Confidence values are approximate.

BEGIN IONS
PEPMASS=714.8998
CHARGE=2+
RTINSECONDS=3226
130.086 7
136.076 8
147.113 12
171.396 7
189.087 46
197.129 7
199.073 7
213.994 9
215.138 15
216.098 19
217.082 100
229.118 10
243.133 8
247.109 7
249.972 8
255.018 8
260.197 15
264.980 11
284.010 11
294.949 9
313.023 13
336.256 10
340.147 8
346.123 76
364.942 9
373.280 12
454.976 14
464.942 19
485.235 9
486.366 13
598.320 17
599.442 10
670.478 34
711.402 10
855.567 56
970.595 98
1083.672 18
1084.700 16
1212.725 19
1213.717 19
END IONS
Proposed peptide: SQ[Deamidated]EIDGQALLLLK (confidence 99%)
PTMs: deamidation on Q2
Formula: C63H109N15O22
Intensity explained: 69%
Protein match: Polyhomeotic-like protein 1 (PHC1, P78364)
Protein's organism: Homo sapiens
Precursor neutral mass: 1427.785 Da
Order not fixed by the main ion series: S1-Q2, G6-Q7
Peak identities:
y1	147.113
y2	260.197
y3	373.280
y4	486.366
y5	599.442
y6	670.478
y8	855.567
y9	970.595
y10	1083.672
y11	1212.725
b2	217.082
b3	346.123
y1-NH3	130.086
b2-H2O	199.073
a2	189.087
int(EI-CO)	215.138
int(ID)	229.118
int(EI)	243.133

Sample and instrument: Sample source (organism): Homo sapiens. The proteins underwent trypsin digestion. Fragmentation type: HCD.